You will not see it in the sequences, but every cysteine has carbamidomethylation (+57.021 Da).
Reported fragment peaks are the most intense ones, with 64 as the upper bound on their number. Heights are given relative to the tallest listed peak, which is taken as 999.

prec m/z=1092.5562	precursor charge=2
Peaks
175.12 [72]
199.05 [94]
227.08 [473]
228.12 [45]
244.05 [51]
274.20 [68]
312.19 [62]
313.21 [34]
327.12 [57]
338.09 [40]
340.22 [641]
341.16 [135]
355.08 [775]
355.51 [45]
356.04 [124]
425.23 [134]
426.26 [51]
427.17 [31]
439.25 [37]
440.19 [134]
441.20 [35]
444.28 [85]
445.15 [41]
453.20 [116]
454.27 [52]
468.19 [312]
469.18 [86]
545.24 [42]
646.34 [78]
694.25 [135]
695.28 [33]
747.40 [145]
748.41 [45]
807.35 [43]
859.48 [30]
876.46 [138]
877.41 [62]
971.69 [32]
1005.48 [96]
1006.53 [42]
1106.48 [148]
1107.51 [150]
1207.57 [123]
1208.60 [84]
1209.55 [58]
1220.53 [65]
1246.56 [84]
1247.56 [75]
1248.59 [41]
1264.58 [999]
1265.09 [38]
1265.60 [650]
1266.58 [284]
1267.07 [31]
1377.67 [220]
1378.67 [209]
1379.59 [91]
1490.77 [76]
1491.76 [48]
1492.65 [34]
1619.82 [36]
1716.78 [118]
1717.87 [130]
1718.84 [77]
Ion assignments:
m/z 175.12: y1
m/z 274.20: y2
m/z 444.28: y4
m/z 545.24: y5
m/z 646.34: y6
m/z 747.40: y7
m/z 876.46: y8
m/z 1005.48: y9
m/z 1106.48: y10
m/z 1207.57: y11
m/z 1264.58: y12
m/z 1377.67: y13
m/z 1490.77: y14
m/z 1619.82: y15
m/z 1716.78: y16
m/z 227.08: b2
m/z 355.08: b3
m/z 468.19: b4
m/z 694.25: b6
m/z 807.35: b7
m/z 1246.56: y12-H2O
m/z 338.09: b3-NH3
m/z 199.05: a2
m/z 327.12: a3
m/z 440.19: a4
m/z 469.18: b4 isotope
m/z 695.28: b6 isotope
m/z 748.41: y7 isotope
m/z 877.41: y8 isotope
m/z 1006.53: y9 isotope
m/z 1208.60: y11 isotope
m/z 1378.67: y13 isotope
m/z 1491.76: y14 isotope
m/z 1717.87: y16 isotope
Best match: (pyro)-QDQLPELIGTTEETTTGIVR
Match probability: 99%
PTMs: cyclisation to pyroglutamate on the N-terminus; Molecular formula: C93H154N24O36; Calculated monoisotopic mass: 2183.0958 Da; Precursor error: +1.0 ppm; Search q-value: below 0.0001; Protein: Adenosylhomocysteinase (ahcY, Q111K6); Protein's organism: Trichodesmium erythraeum

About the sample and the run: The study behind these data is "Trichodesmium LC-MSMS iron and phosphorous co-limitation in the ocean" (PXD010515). The sample material stems from Trichodesmium erythraeum IMS101. The sample: strain: IMS101. Digested with trypsin. The mass spectrometer was Orbitrap Fusion. MS2 resolution: low (0.5 m/z tolerance).